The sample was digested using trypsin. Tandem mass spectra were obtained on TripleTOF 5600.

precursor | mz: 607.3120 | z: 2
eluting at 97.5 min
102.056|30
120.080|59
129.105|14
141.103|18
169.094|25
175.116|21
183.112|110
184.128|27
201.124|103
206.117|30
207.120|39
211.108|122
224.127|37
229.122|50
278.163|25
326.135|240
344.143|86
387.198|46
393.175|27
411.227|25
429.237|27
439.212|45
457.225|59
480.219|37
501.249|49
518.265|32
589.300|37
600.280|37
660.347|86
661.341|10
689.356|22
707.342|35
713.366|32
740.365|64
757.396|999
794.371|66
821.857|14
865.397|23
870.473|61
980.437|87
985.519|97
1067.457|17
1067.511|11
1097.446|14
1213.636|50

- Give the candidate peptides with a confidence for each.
  1. EVDLPAANTGAR (prob. 99%)

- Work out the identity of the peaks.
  [(175.116, "y1"), (518.265, "y5"), (589.300, "y6"), (660.347, "y7"), (757.396, "y8"), (870.473, "y9"), (985.519, "y10"), (229.122, "b2"), (344.143, "b3"), (457.225, "b4"), (387.198, "y4-NH3"), (501.249, "y5-NH3"), (740.365, "y8-NH3"), (211.108, "b2-H2O"), (326.135, "b3-H2O"), (439.212, "b4-H2O"), (102.056, "a1"), (201.124, "a2")]

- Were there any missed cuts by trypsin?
  No, none.

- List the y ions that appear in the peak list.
  y1, y5, y6, y7, y8, y9 and y10.

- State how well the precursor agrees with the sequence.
  Calculation gives m/z 607.3122, hence an error of -0.3 ppm.

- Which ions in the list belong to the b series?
  b2, b3 and b4.